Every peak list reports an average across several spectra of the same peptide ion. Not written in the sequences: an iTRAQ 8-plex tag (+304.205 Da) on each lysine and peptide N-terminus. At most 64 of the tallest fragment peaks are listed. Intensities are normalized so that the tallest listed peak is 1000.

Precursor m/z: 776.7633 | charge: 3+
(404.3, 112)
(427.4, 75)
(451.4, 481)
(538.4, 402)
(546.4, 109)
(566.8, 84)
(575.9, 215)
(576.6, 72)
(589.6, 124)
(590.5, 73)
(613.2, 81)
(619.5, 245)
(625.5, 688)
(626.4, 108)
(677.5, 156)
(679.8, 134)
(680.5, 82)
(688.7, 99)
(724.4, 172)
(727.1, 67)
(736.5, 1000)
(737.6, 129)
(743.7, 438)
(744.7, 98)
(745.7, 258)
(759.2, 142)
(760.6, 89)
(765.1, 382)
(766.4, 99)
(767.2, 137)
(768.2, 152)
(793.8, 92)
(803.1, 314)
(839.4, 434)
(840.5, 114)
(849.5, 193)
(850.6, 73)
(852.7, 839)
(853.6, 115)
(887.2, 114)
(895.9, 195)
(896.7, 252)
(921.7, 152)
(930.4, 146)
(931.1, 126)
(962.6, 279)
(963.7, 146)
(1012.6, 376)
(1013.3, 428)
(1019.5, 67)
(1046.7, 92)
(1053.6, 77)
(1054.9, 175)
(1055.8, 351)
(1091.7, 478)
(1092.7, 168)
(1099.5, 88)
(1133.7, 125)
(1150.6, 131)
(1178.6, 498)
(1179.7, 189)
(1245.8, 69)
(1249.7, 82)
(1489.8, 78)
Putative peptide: VSGETAIESPTIDVSSK 0.99
Modifications: only the fixed ones | Elemental formula: C86[13C]14H170N24[15N]2O36 | Monoisotopic mass: 2327.2681 Da | From protein: UDP-D-apiose/UDP-D-xylose synthase 2 (AXS2, Q9SGE0) | Residues: 312-328 | Residues whose order the peaks leave open: S2-E4, T5-A6, T11-I12
Labelled peaks: b1 at 404.3 | y1 at 451.4 | y2 at 538.4 | b8^2+ at 546.4 | y8^2+ at 575.9 | y9^2+ at 619.5 | y3 at 625.5 | y3 13C at 626.4 | b4 at 677.5 | y4 at 724.4 | b12-H2O^2+ at 736.5 | b12^2+ at 745.7 | b5-H2O at 760.6 | y12-H2O^2+ at 767.2 | b13^2+ at 803.1 | y5 at 839.4 | y5 13C at 840.5 | b6 at 849.5 | b6 13C at 850.6 | b14^2+ at 852.7 | b15-H2O^2+ at 887.2 | b15^2+ at 895.9 | b7 at 962.6 | b7 13C at 963.7 | y7 at 1053.6 | b8 at 1091.7 | b8 13C at 1092.7 | y8 at 1150.6 | b9 at 1178.6 | b9 13C at 1179.7 | b12 at 1489.8

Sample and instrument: This sample is of Arabidopsis thaliana origin. The fragmentation method was CID. Fragment masses are of low resolution, good to about 0.5 m/z.